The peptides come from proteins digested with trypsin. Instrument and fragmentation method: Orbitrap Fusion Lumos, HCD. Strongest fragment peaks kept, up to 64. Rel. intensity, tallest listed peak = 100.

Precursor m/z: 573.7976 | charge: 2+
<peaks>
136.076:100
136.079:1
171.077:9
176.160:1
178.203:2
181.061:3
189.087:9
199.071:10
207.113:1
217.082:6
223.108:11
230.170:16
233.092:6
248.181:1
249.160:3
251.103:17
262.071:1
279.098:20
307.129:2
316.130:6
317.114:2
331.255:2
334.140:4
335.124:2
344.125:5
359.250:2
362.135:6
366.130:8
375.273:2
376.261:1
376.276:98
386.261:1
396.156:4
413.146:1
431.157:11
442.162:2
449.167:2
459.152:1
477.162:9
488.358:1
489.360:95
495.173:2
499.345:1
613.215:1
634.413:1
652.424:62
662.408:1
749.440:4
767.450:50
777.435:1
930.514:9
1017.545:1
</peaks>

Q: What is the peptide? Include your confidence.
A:
1) ESYDYLK[+229.1629] - near certain

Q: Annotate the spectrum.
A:
376.276 y1+
489.360 y2+
652.424 y3+
767.450 y4+
930.514 y5+
1017.545 y6+
217.082 b2+
495.173 b4+
359.250 y1-NH3+
634.413 y3-H2O+
749.440 y4-H2O+
199.071 b2-H2O+
362.135 b3-H2O+
477.162 b4-H2O+
189.087 a2+
223.108 int. SY-CO
233.092 int. SY-H2O
251.103 int. SY
279.098 int. YD
366.130 int. SYD
442.162 int. YDY
136.076 Y immonium
230.170 whole tag